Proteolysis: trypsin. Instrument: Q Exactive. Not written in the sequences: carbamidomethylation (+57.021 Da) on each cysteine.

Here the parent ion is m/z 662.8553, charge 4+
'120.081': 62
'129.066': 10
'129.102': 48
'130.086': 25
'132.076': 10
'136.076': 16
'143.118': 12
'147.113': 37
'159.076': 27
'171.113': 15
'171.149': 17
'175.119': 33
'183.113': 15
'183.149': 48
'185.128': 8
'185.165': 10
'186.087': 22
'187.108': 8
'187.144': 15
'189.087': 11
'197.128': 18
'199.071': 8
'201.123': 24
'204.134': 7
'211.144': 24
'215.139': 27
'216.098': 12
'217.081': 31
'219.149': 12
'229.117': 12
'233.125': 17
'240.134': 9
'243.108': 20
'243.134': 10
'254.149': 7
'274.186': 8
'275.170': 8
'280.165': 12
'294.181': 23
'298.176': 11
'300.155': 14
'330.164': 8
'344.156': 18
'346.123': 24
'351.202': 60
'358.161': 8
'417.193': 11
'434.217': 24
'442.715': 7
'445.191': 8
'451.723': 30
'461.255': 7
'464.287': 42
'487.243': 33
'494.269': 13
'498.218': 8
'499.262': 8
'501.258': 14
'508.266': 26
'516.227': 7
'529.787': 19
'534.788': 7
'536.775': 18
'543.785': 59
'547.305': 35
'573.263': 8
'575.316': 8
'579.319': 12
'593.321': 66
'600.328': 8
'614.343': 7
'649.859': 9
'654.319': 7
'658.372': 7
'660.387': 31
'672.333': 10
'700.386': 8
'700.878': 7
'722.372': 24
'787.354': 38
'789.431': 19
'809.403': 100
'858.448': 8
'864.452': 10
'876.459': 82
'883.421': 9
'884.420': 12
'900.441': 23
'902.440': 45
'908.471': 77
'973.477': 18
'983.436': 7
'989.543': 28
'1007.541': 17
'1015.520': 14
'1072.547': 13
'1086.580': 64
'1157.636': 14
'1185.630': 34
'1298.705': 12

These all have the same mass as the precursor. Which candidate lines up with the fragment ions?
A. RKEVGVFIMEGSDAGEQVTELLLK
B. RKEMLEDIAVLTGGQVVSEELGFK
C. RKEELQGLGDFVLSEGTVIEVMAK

The answer is B, RKEMLEDIAVLTGGQVVSEELGFK.

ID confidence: 99%
Annotation: 809.403 = y7, 908.471 = y8, 120.081 = imm. F, 351.202 = y3, 543.785 = b9++, 129.102 = y1-H2O, 902.440 = b7, 464.287 = y4, 147.113 = y1, 1185.630 = b10, 217.081 = int. SE, 451.723 = b7++, 215.139 = int. LT, 159.076 = int. TG, 508.266 = b8++, 130.086 = y1-NH3, 201.123 = int. DI-CO, 346.123 = int. SEE, 722.372 = y6, 294.181 = y2, 186.087 = int. GQ, 243.108 = int. GGQ, 197.128 = int. LT-H2O, 344.156 = int. TGGQ, 1007.541 = y9, 187.144 = int. LT-CO, 171.113 = int. AV, 1157.636 = a10, 1015.520 = b8, 300.155 = int. DIA, 143.118 = int. AV-CO, 229.117 = int. DI, 216.098 = int. TGG, 1298.705 = b11, 189.087 = int. SE-CO, 243.134 = int. LE, 649.859 = b11++, 445.191 = int. VSEE, 187.108 = int. VS, 358.161 = int. LED, 700.386 = b12++, 499.262 = b8-H2O++, 575.316 = y5-H2O, 199.071 = int. SE-H2O, 185.128 = int. IA, 442.715 = b7-H2O++, 658.372 = b5